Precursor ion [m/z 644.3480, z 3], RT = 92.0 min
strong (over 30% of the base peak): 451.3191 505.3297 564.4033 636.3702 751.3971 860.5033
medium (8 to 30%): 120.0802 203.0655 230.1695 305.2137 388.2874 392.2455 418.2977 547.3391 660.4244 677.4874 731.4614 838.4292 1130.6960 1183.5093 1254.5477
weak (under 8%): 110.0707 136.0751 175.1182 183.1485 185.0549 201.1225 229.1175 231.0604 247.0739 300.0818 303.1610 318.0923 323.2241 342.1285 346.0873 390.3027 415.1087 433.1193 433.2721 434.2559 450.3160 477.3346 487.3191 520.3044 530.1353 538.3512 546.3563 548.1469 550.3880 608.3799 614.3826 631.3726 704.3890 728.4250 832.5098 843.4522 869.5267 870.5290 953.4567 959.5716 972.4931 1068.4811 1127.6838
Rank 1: [+304.2071]-SLMDSDDDALLK[+304.2071]
Certainty: near certain
Other candidates: none
Calculated monoisotopic mass: 1930.0214 Da | Precursor mass error: +0.4 ppm | Share of listed intensity explained: 56% | Protein match: Short-chain dehydrogenase/reductase 3 (Dhrs3, O88876) | Position in protein: 131-142 | Taxon: Mus musculus
Annotation:
y_1	451.3191
y_2	564.4033
y_3	677.4874
b_1	392.2455
b_2	505.3297
b_3	636.3702
b_4	751.3971
b_5	838.4292
b_6	953.4567
b_7	1068.4811
b_8	1183.5093
b_9	1254.5477
b_2-H2O	487.3191
a_2	477.3346
a_3	608.3799
DS-H2O internal	185.0549
DS internal	203.0655
DD internal	231.0604
MD internal	247.0739
DSD-H2O internal	300.0818
DSD internal	318.0923
DDD internal	346.0873
DSDD internal	433.1193
tag ion	305.2137
Probably co-isolated: [+304.2071]-LELAEVEDNYK[+304.2071] (3+, m/z 644.36): b_2 547.3391, y_2 614.3826, b_3 660.4244, y_3 728.4250, b_4 731.4614, y_4 843.4522, b_5 860.5033, b_6 959.5716, y_5 972.4931

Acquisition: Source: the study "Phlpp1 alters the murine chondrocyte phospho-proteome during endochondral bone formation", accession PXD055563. The sample comes from Mus musculus. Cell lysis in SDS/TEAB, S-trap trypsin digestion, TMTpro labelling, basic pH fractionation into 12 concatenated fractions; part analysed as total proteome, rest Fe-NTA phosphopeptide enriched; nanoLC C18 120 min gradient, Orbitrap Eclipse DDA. The sample: material: chondrocytes; extract: total protein (unenriched); fraction: 09. The digestion used trypsin.